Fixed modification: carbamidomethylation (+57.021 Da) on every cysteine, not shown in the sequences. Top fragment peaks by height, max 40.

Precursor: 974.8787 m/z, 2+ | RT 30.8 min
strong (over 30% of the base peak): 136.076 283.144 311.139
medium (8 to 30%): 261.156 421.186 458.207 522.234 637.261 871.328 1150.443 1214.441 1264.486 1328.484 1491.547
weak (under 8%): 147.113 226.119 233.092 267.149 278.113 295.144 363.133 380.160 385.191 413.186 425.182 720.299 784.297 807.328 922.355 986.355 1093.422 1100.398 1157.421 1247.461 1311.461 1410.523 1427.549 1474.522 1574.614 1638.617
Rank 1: YFFYNGGNDSM[+15.9949]DTCNK [high, 99%]
PTMs: oxidation on M11 | Chemical formula: C83H113N21O30S2 | Error: +1.3 ppm | Intensity explained: 94% | Bond coverage: 14 of 15 | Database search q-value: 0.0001 | Order not shown by the fragments: Y1-F2
Peak annotations:
Y immonium	136.076
y1	147.113
y2	261.156
internal-FF-CO	267.149
internal-YN	278.113
a2	283.144
internal-FF	295.144
b2	311.139
y3	421.186
internal-FYN	425.182
b3	458.207
y4	522.234
y5	637.261
y6-CH4SO	720.299
y6	784.297
y7-CH4SO	807.328
y7	871.328
y8-CH4SO	922.355
y8	986.355
y10-CH4SO	1093.422
y9	1100.398
y11-CH4SO	1150.443
y10	1157.421
y11	1214.441
y12-CH4SO	1264.486
y12-NH3	1311.461
y12	1328.484
y13-CH4SO	1427.549
y13-NH3	1474.522
y13	1491.547
y14-CH4SO	1574.614
y14	1638.617

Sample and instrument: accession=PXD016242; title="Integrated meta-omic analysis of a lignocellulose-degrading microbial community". Conditions of this sample: organism: SEM1b microbial consortium (Ruminiclostridium thermocellum, Coprothermobacter proteolyticus, Methanothermobacter thermautotrophicus and others); material: cells from culture; medium: spruce cellulose medium; time: 23 h. Enzyme: trypsin. Spectra from Q Exactive, fragmentation method HCD.